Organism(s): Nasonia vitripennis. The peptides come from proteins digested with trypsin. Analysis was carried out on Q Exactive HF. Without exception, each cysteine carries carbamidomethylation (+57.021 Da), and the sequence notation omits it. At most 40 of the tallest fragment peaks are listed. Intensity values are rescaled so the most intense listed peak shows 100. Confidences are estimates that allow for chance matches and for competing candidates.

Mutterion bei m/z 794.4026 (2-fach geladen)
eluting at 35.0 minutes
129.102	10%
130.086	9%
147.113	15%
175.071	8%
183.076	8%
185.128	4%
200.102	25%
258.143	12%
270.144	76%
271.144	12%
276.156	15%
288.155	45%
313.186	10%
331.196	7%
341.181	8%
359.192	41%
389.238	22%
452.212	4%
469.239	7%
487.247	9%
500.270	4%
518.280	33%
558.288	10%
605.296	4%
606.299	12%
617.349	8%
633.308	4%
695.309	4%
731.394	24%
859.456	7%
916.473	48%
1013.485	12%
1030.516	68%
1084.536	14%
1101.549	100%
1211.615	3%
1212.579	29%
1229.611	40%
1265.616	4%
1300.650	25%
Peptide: SSLAQANGQNVELEK
Est. probability: 99%
Other contenders: none found
Cleavages seen: 13 of 14; Neutral mass: 1586.791 Da
Matched peaks: {"1101.549": "y10+", "270.144": "b3-H2O+", "1030.516": "y9+", "916.473": "y8+", "288.155": "b3+", "359.192": "b4+", "1229.611": "y11+", "518.280": "y4+", "1212.579": "y11-NH3+", "1300.650": "y12+", "200.102": "internal AQ", "731.394": "y6+", "389.238": "y3+", "147.113": "y1+", "276.156": "y2+", "606.299": "y11-H2O++", "1013.485": "y9-NH3+", "258.143": "y2-H2O+", "558.288": "b6+", "129.102": "y1-H2O+", "313.186": "internal LAQ", "130.086": "y1-NH3+", "487.247": "b5+", "175.071": "b2+", "617.349": "y5+", "341.181": "b4-H2O+", "859.456": "y7+", "469.239": "b5-H2O+", "331.196": "a4+", "500.270": "y4-H2O+", "185.128": "internal LA"}